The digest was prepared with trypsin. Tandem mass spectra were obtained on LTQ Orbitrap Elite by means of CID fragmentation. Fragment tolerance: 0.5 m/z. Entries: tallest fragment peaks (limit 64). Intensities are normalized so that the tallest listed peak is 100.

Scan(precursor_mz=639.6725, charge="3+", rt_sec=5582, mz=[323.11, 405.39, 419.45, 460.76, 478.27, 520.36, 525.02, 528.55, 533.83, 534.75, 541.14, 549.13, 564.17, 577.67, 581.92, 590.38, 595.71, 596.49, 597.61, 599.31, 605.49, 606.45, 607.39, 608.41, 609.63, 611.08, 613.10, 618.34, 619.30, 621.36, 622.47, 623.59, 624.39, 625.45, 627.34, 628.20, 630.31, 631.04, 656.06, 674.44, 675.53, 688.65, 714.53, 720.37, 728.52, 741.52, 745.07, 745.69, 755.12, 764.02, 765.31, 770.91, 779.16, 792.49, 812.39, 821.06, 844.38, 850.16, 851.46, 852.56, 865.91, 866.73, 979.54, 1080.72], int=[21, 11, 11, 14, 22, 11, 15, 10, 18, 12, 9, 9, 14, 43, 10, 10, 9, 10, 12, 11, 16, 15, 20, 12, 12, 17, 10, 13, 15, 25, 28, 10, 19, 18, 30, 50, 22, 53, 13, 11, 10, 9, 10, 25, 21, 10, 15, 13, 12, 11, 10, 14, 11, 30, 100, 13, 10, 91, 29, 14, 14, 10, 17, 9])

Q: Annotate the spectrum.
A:
y7 851.46
y6 720.37
b10^2 533.83
y8 979.54
y7+i 852.56
b14^2 764.02
y4 520.36
y12^2 688.65

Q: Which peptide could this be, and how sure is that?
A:
- VLEAEVLALKMAEESER, 98%

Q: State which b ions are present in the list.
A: b10 and b14.